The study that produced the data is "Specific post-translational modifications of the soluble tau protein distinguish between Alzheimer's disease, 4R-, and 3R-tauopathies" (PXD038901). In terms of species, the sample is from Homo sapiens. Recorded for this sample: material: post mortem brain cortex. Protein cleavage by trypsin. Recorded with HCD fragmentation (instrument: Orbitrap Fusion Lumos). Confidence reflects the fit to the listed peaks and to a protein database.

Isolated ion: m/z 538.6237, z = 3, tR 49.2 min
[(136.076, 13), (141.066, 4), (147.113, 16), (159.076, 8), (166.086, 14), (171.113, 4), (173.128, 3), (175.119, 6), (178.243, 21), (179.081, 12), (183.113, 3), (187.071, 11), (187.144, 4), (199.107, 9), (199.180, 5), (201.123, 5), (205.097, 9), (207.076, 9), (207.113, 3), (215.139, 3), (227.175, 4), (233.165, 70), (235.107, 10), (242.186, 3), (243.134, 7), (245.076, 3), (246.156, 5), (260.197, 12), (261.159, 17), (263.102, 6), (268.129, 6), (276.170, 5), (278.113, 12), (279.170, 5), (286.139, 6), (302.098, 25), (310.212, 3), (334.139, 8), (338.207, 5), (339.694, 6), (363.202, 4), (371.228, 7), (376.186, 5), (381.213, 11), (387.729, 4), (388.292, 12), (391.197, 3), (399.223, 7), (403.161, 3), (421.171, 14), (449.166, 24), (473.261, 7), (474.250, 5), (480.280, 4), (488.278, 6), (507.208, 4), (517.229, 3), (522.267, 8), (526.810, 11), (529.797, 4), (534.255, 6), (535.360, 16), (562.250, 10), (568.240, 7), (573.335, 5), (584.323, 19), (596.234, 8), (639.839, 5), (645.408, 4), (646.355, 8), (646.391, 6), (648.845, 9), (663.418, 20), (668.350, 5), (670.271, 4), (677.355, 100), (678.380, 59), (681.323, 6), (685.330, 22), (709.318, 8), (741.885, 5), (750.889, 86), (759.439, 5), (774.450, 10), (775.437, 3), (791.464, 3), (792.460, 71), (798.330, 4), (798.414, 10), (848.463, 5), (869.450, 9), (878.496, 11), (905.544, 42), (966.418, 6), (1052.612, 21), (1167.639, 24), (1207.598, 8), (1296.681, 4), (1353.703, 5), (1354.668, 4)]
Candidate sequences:
- IFGEDFIEQFKIK, almost certain
Mods: none; Chemical formula: C78H116N16O21; Calculated monoisotopic mass: 1612.8501 Da; Precursor error: -0.5 ppm; Explained intensity: 64%; Bond coverage: 12 of 12; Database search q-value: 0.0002; From protein: Heat shock 70 kDa protein 12A (HSPA12A, O43301); Protein positions: 362-374; Taxon: Homo sapiens; Observed mass: 1612.849 Da; Order not fixed by the main ion series: none
Interpreted peaks:
- 677.355: y_11(2+)
- 750.889: y_12(2+)
- 792.460: y_6
- 233.165: a_2
- 905.544: y_7
- 302.098: internal GED
- 1167.639: y_9
- 449.166: internal FGED
- 1052.612: y_8
- 663.418: y_5
- 584.323: y_9(2+)
- 261.159: b_2
- 147.113: y_1
- 535.360: y_4
- 260.197: y_2
- 388.292: y_3
- 187.071: internal GE
- 526.810: y_8(2+)
- 774.450: y_6-H2O
- 235.107: internal DF-CO
- 562.250: b_5
- 648.845: y_10(2+)
- 205.097: internal FG
- 334.139: internal FGE
- 159.076: internal GE-CO
- 709.318: b_6
- 243.134: internal IE
- 646.391: y_5-NH3
- 263.102: internal DF
- 534.255: a_5
- 681.323: a_6
- 376.186: internal DFI
- 1353.703: y_11
- 639.839: y_10-H2O(2+)
- 741.885: y_12-H2O(2+)
- 276.170: internal FK
- 668.350: y_11-H2O(2+)
- 1296.681: y_10
- 387.729: y_6-H2O(2+)
- 1354.668: b_11
- 215.139: internal IE-CO
- 245.076: internal ED
- 775.437: y_6-NH3
- 242.186: y_2-H2O